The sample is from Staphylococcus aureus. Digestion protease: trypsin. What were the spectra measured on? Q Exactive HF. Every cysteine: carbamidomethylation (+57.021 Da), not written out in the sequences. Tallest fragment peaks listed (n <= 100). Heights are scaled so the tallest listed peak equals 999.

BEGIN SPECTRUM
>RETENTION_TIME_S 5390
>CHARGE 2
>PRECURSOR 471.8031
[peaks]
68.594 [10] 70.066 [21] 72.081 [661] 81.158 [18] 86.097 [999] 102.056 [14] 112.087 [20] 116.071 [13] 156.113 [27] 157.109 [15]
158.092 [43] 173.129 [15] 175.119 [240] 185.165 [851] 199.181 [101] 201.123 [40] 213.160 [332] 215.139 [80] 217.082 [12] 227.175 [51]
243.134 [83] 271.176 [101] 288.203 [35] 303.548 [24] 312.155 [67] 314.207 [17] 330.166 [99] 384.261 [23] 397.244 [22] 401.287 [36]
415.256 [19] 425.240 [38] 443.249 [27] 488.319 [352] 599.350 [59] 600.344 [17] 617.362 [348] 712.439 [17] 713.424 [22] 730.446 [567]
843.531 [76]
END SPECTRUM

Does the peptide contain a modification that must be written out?
No, none to report.

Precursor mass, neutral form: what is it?
941.592 Da [(m/z − 1.00728) × 2].

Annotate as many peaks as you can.
72.081 imm(V); 86.097 imm(L/I); 102.056 imm(E); 112.087 imm(R-NH3); 157.109 y1-H2O; 158.092 y1-NH3; 173.129 internal-SL-CO; 175.119 y1; 185.165 a2; 199.181 internal-LL-CO; 201.123 internal-SL; 213.160 b2; 215.139 internal-LE-CO; 217.082 internal-ES; 227.175 internal-LL; 243.134 internal-LE; 271.176 y2-NH3; 288.203 y2; 312.155 internal-LES-H2O; 314.207 internal-SLL; 330.166 internal-LES; 384.261 y3-NH3; 401.287 y3; 443.249 internal-LLES; 488.319 y4; 599.350 y5-H2O; 617.362 y5; 712.439 y6-H2O; 713.424 y6-NH3; 730.446 y6; 843.531 y7

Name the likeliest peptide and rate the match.
VLLESLLR
Est. probability: 99%

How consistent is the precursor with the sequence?
Calculated m/z: 471.8028; error: +0.7 ppm.

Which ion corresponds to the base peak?
m/z 86.097 is labelled imm(L/I), which refers to the immonium ion of leucine or isoleucine.

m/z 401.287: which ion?
Peak at m/z 401.287, assigned y3: the last 3 residues (LLR), charge 1+.

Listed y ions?
y1, y2, y3, y4, y5, y6 and y7.